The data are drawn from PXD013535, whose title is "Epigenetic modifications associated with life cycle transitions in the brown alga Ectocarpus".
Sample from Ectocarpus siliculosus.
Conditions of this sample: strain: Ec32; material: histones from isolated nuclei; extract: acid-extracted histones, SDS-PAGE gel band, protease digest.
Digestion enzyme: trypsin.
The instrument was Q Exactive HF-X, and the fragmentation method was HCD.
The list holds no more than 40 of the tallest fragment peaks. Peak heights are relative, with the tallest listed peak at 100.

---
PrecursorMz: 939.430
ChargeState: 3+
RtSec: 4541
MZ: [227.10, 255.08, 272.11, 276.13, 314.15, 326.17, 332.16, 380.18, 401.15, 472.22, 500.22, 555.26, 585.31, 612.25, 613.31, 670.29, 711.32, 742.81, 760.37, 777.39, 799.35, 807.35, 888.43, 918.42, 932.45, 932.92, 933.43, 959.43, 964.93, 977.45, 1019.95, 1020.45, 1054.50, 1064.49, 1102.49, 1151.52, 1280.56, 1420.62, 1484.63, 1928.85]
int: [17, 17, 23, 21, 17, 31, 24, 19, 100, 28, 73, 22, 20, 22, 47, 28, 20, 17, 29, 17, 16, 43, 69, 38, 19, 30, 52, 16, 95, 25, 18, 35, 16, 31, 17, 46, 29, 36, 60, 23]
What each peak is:
555.26  y4
670.29  y5
807.35  y6
977.45  y8
1064.49  y9
1151.52  y10
1280.56  y11
1484.63  y13
742.81  y13^2+
799.35  y14^2+
1928.85  y17
964.93  y17^2+
1102.49  y19^2+
272.11  b2
401.15  b3
500.22  b4
613.31  b5
760.37  b6
888.43  b7
959.43  y8-H2O
1420.62  y13-CH4SO
932.92  y17-CH4SO^2+
1019.95  y18-H2O^2+
1020.45  y18-NH3^2+
1054.50  b9-H2O
472.22  a4
585.31  a5
933.43  parent-H2O^3+
227.10  int. PE
276.13  int. FQ
314.15  int. PSF-H2O
326.17  int. PEV
332.16  int. PSF
Top hit: C(+71.04)PEVLFQPSFIGM(+15.99)ESSGIHDC(+57.02)TFK 75%
Observed mass: 2815.268 Da